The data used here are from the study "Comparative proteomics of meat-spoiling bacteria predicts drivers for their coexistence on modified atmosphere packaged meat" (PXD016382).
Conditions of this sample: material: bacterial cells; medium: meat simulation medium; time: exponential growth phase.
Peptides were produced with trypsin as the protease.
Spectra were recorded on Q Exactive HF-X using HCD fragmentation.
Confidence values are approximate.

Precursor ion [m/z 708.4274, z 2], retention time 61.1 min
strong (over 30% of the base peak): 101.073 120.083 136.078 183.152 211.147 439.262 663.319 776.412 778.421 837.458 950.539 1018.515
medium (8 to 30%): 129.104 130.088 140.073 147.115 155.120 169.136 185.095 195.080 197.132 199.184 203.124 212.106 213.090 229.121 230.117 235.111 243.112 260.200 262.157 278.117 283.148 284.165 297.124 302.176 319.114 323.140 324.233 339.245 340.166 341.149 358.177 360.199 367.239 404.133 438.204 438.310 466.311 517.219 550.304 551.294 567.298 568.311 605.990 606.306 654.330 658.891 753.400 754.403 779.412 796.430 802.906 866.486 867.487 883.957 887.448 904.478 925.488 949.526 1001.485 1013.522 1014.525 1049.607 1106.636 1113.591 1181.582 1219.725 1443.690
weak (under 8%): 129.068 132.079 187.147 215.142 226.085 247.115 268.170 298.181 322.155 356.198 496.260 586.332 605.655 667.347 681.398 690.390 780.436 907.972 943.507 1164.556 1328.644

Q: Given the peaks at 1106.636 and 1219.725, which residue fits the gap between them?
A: The difference is 113.089, which corresponds to leucine or isoleucine (L/I), residue mass 113.084.

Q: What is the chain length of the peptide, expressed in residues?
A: Residue count: 13.

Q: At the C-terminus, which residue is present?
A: R, arginine.

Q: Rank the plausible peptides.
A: VPLGVIGIIYESR [0.99]

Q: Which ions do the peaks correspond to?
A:
imm Y	136.078
a2	169.136
b2	197.132
y2	262.157
a4	339.245
b4	367.239
a5	438.310
b5	466.311
y12 2+	658.891
y5	667.347
y6	780.436
y7	837.458
y8	950.539
y9	1049.607
y10	1106.636
y11	1219.725

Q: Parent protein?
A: Gamma-glutamyl phosphate reductase (proA, A0A7Z8D065, Carnobacterium divergens), residues 112 to 124 (shared; other genes: 2).

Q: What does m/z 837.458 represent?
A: That peak, m/z 837.458, is y7: the last 7 residues (GIIYESR), charge 1+.

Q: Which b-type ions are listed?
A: b2, b4 and b5.

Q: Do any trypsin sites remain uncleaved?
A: No missed cleavages.